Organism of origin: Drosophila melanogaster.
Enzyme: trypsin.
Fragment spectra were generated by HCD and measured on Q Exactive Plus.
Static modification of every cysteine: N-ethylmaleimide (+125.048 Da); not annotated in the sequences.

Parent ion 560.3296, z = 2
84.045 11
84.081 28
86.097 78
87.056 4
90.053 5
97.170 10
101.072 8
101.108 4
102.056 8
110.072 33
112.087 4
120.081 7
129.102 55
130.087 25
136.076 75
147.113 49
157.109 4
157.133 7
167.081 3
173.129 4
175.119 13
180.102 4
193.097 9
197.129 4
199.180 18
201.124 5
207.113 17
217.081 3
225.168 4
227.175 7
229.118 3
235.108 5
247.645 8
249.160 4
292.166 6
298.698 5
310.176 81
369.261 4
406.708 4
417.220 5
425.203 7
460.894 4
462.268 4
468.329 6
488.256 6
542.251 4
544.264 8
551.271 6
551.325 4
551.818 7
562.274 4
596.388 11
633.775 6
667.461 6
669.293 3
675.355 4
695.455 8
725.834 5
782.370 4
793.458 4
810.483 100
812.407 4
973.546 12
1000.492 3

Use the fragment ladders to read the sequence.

The precursor appears at m/z 560.3296 with charge 2+; its neutral mass is 1118.645 Da.

y ladder as read from the C-terminus, with water plus a proton (19.018) as the base:
y1 147.113: +128.095 = K
y2 310.176: +163.063 = Y
y3 425.203: +115.027 = D
From: last y ion; to: whole peptide (MH+); difference: 694.45 = a gap of unknown composition

b-ion series, N-terminus onward, starting at 1.007 (a proton):
b(n) 369.261: +368.254 = a gap of unknown composition
b(n) 468.329: +99.068 = V
b(n) 596.388: +128.059 = Q
b(n) 695.455: +99.067 = V
b(n) 810.483: +115.028 = D
b(n) 973.546: +163.063 = Y
The last b ion falls 128.10 short of MH+ minus water, which corresponds to K

Partial sequence: [gap 368.254]VQVDYK.

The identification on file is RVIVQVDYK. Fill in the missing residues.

RVI weighs 368.254, for the gap of 368.254.
The whole peptide comes to 1118.645 Da, against 1118.645 measured.

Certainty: secure, 99%
Marked peaks: 147.11 = y_1 +K, 310.18 = y_2 +Y, 425.20 = y_3 +D, 369.26 = b_3 +RVI, 468.33 = b_4 +V, 596.39 = b_5 +Q, 298.70 = b_5 2+, 695.46 = b_6 +V, 810.48 = b_7 +D, 973.55 = b_8 +Y, 129.10 = y_1-H2O, 130.09 = y_1-NH3, 292.17 = y_2-H2O, 793.46 = b_7-NH3, 667.46 = a_6, 551.33 = precursor-H2O 2+, 551.82 = precursor-NH3 2+, 84.05 = immonium Q-NH3, 84.08 = immonium K-NH3, 86.10 = immonium L/I, 101.07 = immonium Q, 101.11 = immonium K, 112.09 = immonium R-NH3, 136.08 = immonium Y